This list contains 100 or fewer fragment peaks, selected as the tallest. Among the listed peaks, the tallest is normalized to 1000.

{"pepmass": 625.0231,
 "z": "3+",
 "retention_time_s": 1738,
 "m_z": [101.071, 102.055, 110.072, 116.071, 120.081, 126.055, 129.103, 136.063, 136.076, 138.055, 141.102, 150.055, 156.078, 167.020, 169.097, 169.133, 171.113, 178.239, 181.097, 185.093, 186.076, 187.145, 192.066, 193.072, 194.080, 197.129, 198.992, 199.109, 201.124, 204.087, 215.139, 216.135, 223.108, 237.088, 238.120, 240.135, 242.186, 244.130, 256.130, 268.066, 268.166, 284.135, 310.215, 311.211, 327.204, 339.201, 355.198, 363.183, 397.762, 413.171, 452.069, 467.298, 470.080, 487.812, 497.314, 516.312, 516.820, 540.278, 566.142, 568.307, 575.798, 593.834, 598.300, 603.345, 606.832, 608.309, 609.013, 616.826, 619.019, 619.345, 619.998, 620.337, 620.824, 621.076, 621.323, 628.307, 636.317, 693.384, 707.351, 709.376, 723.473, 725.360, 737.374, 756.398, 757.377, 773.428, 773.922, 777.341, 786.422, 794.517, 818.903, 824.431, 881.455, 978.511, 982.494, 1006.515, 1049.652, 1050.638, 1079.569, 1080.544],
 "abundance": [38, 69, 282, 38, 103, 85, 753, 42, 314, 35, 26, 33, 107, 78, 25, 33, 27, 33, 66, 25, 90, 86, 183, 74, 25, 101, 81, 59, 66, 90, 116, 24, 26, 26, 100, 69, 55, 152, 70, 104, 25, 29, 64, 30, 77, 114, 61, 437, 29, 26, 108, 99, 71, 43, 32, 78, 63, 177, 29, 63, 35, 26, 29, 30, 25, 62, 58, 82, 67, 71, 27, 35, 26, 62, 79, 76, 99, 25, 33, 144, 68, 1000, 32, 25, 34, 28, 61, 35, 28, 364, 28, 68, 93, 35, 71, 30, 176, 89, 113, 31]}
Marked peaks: y3 +GHA (284.14), y6 +SKE (628.31), y7 +P (725.36), y7 2+ (363.18), y8 +V (824.43), y9 +G (881.46), y10 +T (982.49), y11 +P (1079.57), y11 2+ (540.28), y12 2+ +A (575.80), y15 2+ +PVA (709.38), y16 2+ +K (773.43), b2 +IT (215.14), b7 (723.47), b8 +A (794.52), b8 2+ (397.76), b11 +PTG (1049.65), y7-H2O (707.35), b2-H2O (197.13), b3-H2O (310.22), b10-H2O 2+ (487.81), b11-H2O 2+ (516.31), a2 (187.15), precursor-H2O 3+ (619.02), precursor-NH3 3+ (619.35), int. AP-CO (141.10), int. AP (169.10), int. VA (171.11), int. PT-H2O (181.10), int. PS (185.09), int. PT (199.11), int. SK (216.14), int. PTG-H2O (238.12), int. AAP (240.14), int. IK (242.19), int. PTG (256.13), int. PVA (268.17), int. PVAA (339.20), int. PTGV (355.20), immonium E (102.06), immonium H (110.07)
Match: ITIKPVAAPTGVPSKEGHA - 0.99
Elemental formula: C84H141N23O25
Mass error: +0.3 ppm
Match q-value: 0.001
Species: Diaphorina citri
Precursor neutral mass: 1872.047 Da
Order not shown by the fragments: I1-T2, P5-A7, S14-E16, G17-A19

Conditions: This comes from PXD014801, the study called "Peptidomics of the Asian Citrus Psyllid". This one is from Diaphorina citri. Note that the peptides were measured with no protease digestion. Run on Orbitrap Fusion Lumos.